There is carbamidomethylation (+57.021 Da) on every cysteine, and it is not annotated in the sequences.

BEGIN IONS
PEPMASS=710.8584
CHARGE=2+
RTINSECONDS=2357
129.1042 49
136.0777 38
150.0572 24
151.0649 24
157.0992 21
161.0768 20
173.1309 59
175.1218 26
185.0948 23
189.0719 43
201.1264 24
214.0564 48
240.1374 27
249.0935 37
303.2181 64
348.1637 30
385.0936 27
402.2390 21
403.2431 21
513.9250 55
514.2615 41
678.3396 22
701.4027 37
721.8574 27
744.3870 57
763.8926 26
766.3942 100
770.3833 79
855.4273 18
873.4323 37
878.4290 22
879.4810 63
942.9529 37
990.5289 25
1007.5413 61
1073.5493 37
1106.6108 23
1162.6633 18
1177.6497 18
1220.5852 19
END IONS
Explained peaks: 129.1042 [y1-18]; 173.1309 [a2]; 201.1264 [b2]; 348.1637 [b3]; 744.3870 [y6]; 855.4273 [y7-18]; 873.4323 [y7]; 1073.5493 [y9]; 1220.5852 [y10]
Ranked matches: {"TVM(ox)SIEPIEEEK": 0.90}
Modified residues: oxidation on M3
Molecular formula: C60H101N13O24S
Monoisotopic mass: 1419.6803 Da
Mass error: +15.4 ppm
Share of listed intensity explained: 23%
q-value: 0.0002
Species: Carnobacterium maltaromaticum
Precursor neutral mass: 1419.702 Da

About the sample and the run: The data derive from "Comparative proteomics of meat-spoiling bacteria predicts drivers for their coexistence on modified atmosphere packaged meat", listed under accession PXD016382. Sample details: material: bacterial cells; medium: meat simulation medium; time: exponential growth phase. Peptides were produced with trypsin as the protease. Measured on Q Exactive HF-X (HCD).